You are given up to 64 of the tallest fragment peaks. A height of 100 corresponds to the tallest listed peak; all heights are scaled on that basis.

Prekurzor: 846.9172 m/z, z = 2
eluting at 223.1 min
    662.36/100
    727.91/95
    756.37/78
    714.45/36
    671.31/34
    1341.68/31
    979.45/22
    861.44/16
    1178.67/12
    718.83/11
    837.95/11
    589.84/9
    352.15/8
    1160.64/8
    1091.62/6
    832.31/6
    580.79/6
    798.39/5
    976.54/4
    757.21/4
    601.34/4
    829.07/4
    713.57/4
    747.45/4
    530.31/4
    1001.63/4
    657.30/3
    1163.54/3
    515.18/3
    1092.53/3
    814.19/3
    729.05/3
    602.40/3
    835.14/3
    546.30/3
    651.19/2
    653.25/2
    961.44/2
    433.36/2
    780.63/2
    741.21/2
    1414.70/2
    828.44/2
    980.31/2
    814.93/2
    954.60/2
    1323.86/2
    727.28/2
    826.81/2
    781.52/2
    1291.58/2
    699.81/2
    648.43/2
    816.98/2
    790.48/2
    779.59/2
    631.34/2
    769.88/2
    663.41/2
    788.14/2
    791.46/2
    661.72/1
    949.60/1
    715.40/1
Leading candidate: [TMT6plex]-TAQAIFDDSYLGY
Confidence in the match: 99%
Calculated mass: 1691.8246 Da | Cleavages seen: 8 of 12 | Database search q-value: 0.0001 | Stretches of unproven order: T1-Q3, L11-Y13
Fragment assignments:
y3: 352.15
y4: 515.18
y7: 832.31
y8: 979.45
y10: 1163.54
b3: 530.31
b4: 601.34
b5: 714.45
b6: 861.44
b7: 976.54
b8: 1091.62
b9: 1178.67
b10: 1341.68
y8-H2O: 961.44
b9-H2O: 1160.64
precursor-H2O++: 837.95
b5 isotope: 715.40
y8 isotope: 980.31

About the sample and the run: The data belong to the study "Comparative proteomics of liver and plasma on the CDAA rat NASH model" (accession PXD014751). The sample material stems from Rattus norvegicus. The sample: strain: Han Wistar (RjHan:WI); time: 12 weeks on diet; diet: CDAA and CSAA animals mixed in one TMT plex. Proteins were proteolysed with trypsin. Fragmentation: CID; instrument: Orbitrap Fusion Lumos. Expect fragment mass errors of up to 0.5 m/z.